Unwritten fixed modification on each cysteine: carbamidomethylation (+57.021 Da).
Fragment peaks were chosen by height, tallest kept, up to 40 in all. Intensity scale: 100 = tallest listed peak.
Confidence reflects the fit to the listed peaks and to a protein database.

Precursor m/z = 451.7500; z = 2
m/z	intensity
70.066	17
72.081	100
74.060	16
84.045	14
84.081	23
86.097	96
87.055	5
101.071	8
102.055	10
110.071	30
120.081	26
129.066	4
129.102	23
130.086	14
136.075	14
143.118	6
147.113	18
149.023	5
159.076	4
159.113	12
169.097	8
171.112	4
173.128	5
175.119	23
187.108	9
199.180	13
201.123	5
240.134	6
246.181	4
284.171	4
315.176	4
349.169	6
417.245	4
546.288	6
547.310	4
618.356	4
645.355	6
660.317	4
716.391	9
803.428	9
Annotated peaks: 175.119: y1 +R, 417.245: y3 +EI, 546.288: y4 +E, 645.355: y5 +V, 240.134: b2-18, 72.081: immonium V, 84.045: immonium E-18, 84.081: immonium K-17, 86.097: immonium L/I, 102.055: immonium E
First choice: KEVEEIR (high, 99%)
Modifications: none
Monoisotopic mass: 901.4869 Da
Explained intensity: 49%
Bonds covered: 4 of 6
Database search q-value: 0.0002
Species: Schistosoma mansoni

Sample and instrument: Sample from Schistosoma mansoni. The sample: material: male head; time: adult, 45 days after mouse infection; sex: male. For digestion, trypsin was used.